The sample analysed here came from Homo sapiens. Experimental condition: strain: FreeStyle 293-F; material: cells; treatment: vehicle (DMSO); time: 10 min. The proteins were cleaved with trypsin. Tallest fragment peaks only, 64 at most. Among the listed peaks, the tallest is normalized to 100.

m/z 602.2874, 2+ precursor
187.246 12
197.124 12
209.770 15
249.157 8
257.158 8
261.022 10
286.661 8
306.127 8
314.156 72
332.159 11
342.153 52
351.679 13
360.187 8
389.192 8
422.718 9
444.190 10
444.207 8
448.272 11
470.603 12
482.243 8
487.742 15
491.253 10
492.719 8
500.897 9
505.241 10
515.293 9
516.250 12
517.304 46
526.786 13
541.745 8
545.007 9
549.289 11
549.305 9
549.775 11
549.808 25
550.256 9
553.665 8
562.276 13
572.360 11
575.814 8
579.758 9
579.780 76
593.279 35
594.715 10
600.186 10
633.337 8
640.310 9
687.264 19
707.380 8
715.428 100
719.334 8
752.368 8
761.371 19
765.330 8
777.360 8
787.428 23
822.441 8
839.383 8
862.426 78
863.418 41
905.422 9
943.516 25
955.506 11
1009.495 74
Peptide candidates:
#1 H[Carbamidomethyl]FTEDIQTR [80%]
#2 [Carbamidomethyl]-HFTEDIQTR [10%]
The doubt is over which residue is modified.
Marked peaks, assuming the first: 314.156 (a2), 342.153 (b2), 422.718 (y7-H2O^2+), 505.241 (y8^2+), 517.304 (y4), 593.279 (precursor-H2O^2+), 687.264 (b5), 761.371 (y6), 862.426 (y7), 1009.495 (y8)